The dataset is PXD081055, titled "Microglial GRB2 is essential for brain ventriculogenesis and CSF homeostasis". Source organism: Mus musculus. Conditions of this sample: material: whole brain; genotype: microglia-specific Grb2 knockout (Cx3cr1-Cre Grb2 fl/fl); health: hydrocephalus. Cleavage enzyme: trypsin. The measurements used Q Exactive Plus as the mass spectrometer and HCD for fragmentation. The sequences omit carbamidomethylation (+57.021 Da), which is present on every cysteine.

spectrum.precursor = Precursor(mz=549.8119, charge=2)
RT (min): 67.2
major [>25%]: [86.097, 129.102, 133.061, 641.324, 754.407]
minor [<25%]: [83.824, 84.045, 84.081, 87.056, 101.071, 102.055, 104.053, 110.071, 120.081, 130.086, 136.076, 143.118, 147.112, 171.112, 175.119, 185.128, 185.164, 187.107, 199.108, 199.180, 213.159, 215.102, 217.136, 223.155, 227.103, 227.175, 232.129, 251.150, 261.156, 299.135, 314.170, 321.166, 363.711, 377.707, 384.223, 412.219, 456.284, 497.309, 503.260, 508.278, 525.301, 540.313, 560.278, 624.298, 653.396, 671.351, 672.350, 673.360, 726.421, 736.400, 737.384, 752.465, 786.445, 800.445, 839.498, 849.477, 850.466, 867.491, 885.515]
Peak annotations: 133.061 y1, 232.129 y2, 215.102 b2, 641.324 b6, 321.166 b6++, 754.407 b7, 377.707 b7++, 867.491 b8, 624.298 b6-NH3, 736.400 b7-H2O, 737.384 b7-NH3, 849.477 b8-H2O, 850.466 b8-NH3, 187.107 a2, 839.498 a8, 185.164 int(LV-CO), 199.180 int(IL-CO), 213.159 int(LV), 227.175 int(IL), 299.135 int(PSN), 412.219 int(PSNI), 525.301 int(PSNIL), 84.081 immonium K-NH3, 86.097 immonium L/I, 87.056 immonium N
Suggested sequence: DVKPSNILVN (very strong, 98%)
Backbone bonds with an ion: 5 of 9
Measured neutral mass: 1097.609 Da
Specificity: one end was not made by the enzyme
Order taken from the database: D1-V2, K3-N6